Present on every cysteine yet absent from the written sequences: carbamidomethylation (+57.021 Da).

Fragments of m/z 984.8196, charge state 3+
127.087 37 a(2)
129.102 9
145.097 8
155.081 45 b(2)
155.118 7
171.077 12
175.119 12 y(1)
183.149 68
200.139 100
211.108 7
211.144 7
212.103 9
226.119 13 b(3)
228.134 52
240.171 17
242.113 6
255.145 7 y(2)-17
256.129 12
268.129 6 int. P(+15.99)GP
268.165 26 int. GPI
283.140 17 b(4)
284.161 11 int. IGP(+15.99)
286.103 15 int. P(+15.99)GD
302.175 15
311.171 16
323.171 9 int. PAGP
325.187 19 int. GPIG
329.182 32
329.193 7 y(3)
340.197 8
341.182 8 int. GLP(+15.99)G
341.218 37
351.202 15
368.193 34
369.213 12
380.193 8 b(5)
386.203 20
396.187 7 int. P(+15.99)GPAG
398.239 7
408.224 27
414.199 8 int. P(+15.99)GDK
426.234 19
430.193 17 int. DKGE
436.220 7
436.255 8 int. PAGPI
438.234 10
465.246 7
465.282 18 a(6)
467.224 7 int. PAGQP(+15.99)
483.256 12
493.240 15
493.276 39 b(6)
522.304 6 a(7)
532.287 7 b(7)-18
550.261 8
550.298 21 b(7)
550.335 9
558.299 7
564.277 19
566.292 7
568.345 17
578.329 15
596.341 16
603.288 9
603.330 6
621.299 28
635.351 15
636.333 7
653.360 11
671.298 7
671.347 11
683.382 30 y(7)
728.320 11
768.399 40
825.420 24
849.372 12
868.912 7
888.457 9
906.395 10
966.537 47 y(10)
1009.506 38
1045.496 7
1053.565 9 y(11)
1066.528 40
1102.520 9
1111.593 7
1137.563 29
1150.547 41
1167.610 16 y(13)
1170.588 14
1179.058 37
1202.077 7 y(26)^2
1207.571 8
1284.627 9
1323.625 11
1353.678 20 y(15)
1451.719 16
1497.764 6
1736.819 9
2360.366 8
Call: GPAGPIGP(+15.99)P(+15.99)GPAGQP(+15.99)GDKGEGGSP(+15.99)GLP(+15.99)GIAGPR
Conf.: 0.20
Could also be: GPAGPIGPP(+15.99)GP(+15.99)AGQP(+15.99)GDKGEGGSP(+15.99)GLP(+15.99)GIAGPR (prob. 0.20)
Localization is not certain.

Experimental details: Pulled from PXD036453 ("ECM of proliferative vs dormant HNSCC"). Species listed for the study: Homo sapiens and Mus musculus. The peptides result from digestion with trypsin. Tandem mass spectra were obtained on LTQ Orbitrap Velos.